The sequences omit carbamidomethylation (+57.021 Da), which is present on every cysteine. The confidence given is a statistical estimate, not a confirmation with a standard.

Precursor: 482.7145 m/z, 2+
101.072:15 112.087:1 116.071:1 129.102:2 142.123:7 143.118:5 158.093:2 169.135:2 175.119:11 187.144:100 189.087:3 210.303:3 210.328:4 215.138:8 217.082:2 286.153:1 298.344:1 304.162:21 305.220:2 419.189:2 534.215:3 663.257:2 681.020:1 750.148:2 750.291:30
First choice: TISEDDER - very high, 99%
Modifications: none
Molecular formula: C37H61N11O19
Calculated monoisotopic mass: 963.4145 Da
Error: -0.1 ppm
Intensity explained: 81%
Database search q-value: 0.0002
From protein: Ribosome-recycling factor (frr, Q0KA19)
Protein positions: 148-155
Species: Cupriavidus necator
Peaks accounted for: 112.087 imm R-17; 158.093 y1-17; 175.119 y1; 187.144 a2; 189.087 int SE-28; 215.138 b2; 217.082 int SE; 286.153 y2-18; 304.162 y2; 419.189 y3; 534.215 y4; 663.257 y5; 750.291 y6

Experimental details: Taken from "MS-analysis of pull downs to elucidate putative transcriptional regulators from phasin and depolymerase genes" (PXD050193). Species sampled: Cupriavidus necator H16. Sample conditions: strain: Re2058/pCB113 (derived from H16); material: promoter pull-down eluate from crude protein extract; medium: mineral salts medium with canola oil and urea; treatment: promoter DNA pull-down. Proteolytic enzyme: trypsin. Instrument for these spectra: Q Exactive HF. Processing: isotope clusters collapsed and converted to charge 1; other peaks left as measured.